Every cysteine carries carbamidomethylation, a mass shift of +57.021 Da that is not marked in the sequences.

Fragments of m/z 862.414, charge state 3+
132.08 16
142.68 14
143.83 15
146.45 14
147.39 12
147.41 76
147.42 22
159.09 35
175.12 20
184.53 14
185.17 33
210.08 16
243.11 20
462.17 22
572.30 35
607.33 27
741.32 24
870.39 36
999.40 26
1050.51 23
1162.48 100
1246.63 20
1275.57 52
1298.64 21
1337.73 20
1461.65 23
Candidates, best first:
- LVNQLDALEQWLYEEGEDQHR - fairly high
Matched intensity: 50% | Cleavages seen: 7 of 20 | Species: Trichoplusia ni | Precursor neutral mass: 2584.220 Da | Order not fixed by the main ion series: L1-Q10, G16-H20
Labelled peaks: 159.09 (imm(W)), 175.12 (y1), 185.17 (a2), 243.11 (internal-NQ), 741.32 (y6), 870.39 (y7), 999.40 (y8), 1162.48 (y9), 1275.57 (y10), 1461.65 (y11)

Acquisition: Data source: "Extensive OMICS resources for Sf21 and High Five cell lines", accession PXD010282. Organisms in this study: Spodoptera frugiperda and Trichoplusia ni. Recorded for this sample: strain: High Five; material: cells; extract: tryptic peptides, high pH reversed-phase prefractionated; method: MaxQuant Andromeda peak list, HCD FTMS. Digestion was done with trypsin. Peaks come from MaxQuant's processed lists, in which most multiply charged fragments are given as 1+.